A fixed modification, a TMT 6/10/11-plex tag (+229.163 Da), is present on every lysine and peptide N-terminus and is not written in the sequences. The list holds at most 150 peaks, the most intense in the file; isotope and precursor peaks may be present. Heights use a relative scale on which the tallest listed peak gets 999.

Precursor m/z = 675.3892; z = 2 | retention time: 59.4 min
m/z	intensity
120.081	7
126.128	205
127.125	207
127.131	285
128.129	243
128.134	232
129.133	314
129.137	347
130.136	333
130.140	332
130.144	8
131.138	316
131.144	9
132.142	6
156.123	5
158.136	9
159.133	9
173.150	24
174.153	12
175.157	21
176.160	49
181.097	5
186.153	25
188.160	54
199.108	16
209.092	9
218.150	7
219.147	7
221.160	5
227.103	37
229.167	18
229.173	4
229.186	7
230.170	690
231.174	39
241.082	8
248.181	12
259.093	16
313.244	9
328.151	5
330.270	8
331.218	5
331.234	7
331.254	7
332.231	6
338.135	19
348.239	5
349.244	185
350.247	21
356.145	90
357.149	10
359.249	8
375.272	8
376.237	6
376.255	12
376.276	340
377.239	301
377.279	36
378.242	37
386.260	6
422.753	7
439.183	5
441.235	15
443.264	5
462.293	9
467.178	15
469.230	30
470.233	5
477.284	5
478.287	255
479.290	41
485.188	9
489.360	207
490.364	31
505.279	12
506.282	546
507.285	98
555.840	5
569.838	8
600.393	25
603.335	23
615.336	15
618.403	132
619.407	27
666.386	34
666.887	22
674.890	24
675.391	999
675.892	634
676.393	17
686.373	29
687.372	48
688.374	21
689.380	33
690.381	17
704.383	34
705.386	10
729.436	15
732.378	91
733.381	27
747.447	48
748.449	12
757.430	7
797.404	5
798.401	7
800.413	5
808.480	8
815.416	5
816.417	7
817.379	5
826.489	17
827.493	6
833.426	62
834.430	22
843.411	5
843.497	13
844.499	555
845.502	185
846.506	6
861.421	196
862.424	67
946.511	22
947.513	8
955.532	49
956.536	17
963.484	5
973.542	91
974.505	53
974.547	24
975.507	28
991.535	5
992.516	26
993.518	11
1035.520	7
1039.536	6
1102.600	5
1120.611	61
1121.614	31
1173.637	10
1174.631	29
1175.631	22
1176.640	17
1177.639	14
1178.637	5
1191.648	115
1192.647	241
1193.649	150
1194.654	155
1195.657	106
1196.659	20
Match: FEPEEIK 99%
Modified residues: only the fixed ones
Chemical formula: C57[13C]8H102N10[15N]2O18
Monoisotopic mass: 1348.7644 Da
Precursor mass error: -0.4 ppm
Share of listed intensity explained: 85%
Bonds covered: 6 of 6
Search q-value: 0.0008
From protein: Probable cytochrome P450 6a13 (Cyp6a13, Q9V4U9)
Position in protein: 412-418
Taxon: Drosophila melanogaster
Observed mass: 1348.764 Da
Residues the ladder does not order: none
Fragment ions:
y1 376.276
y2 489.360
y3 618.403
y4 747.447
y5 844.499
y5^2+ 422.753
y6 973.542
b1 377.239
b2 506.282
b3 603.335
b4 732.378
b5 861.421
b6 974.505
y1-17 359.249
y3-18 600.393
y4-18 729.436
y5-18 826.489
y6-18 955.532
b5-18 843.411
a1 349.244
a2 478.287
a4 704.383
a5 833.426
a6 946.511
precursor-18^2+ 666.386
precursor^2+ 675.391
EP-28 internal 199.108
EP-18 internal 209.092
EP internal 227.103
EE-18 internal 241.082
EE internal 259.093
EPE-18 internal 338.135
EPE internal 356.145
PEEI internal 469.230
EPEE internal 485.188
imm. F 120.081
intact tag 230.170
tag reporter 126.128
tag reporter 127.125
tag reporter 127.131
tag reporter 128.129
tag reporter 128.134
tag reporter 129.133
tag reporter 129.137
tag reporter 130.136
tag reporter 130.140
tag reporter 130.144
tag reporter 131.138
tag reporter 131.144
tag reporter isotope 132.142
intact tag isotope 231.174
a1 isotope 350.247
EPE internal isotope 357.149
y1 isotope 377.279
b1 isotope 378.242
PEEI internal isotope 470.233
a2 isotope 479.290
y2 isotope 490.364
b2 isotope 507.285
y3 isotope 619.407
precursor-18^2+ isotope 666.887
precursor^2+ isotope 675.892
precursor^2+ 2nd isotope 676.393
a4 isotope 705.386
b4 isotope 733.381
y4 isotope 748.449
y5-18 isotope 827.493
a5 isotope 834.430
y5 isotope 845.502
y5 2nd isotope 846.506
b5 isotope 862.424
a6 isotope 947.513
y6-18 isotope 956.536
y6 isotope 974.547
b6 isotope 975.507

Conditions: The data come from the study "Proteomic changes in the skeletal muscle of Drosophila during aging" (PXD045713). Sample species: Drosophila melanogaster. The sample: run type: fraction series; strain: w1118; material: thorax (skeletal muscle), male; mixed conditions: age 1 week and 8 weeks; fraction: 8. The sample was digested using trypsin. Peptides were fragmented with HCD and the spectra were recorded on Orbitrap Fusion.